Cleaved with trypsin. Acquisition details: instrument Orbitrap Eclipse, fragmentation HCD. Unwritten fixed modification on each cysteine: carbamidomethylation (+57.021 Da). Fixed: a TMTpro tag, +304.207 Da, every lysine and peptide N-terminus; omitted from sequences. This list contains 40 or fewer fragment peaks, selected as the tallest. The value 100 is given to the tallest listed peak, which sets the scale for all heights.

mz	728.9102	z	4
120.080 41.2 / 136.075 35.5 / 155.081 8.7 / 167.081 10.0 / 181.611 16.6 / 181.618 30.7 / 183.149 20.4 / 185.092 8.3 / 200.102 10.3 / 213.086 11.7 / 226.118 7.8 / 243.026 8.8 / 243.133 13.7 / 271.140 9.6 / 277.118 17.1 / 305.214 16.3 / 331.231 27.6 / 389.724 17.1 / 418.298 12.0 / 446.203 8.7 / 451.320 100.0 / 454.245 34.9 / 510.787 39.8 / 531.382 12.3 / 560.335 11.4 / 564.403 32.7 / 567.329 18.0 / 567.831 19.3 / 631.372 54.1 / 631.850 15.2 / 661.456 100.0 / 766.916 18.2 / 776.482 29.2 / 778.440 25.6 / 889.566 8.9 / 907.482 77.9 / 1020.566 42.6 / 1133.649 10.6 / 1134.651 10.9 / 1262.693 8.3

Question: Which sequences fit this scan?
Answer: PGTAFELLEAQAATGYVIDPIK
Estimated confidence: 0.99
Competing matches: n/a

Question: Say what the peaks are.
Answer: {"imm. F": 120.080, "imm. Y": 136.075, "internal-DP-CO": 185.092, "internal-AQ": 200.102, "internal-DP": 213.086, "internal-EL": 243.133, "internal-AQA": 271.140, "internal-FE": 277.118, "cleaved tag": 305.214, "y3^2": 331.231, "y1": 451.320, "b3": 560.335, "y2": 564.403, "b4": 631.372, "y3": 661.456, "y4": 776.482, "b5": 778.440, "y5": 889.566, "b6": 907.482, "b7": 1020.566, "b8": 1133.649, "b8 M+1": 1134.651, "b9": 1262.693}

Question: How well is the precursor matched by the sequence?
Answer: Calculation gives m/z 728.9121, hence an error of -2.6 ppm.

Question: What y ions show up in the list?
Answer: y1, y2, y3, y4 and y5.

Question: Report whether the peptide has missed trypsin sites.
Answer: The peptide contains none.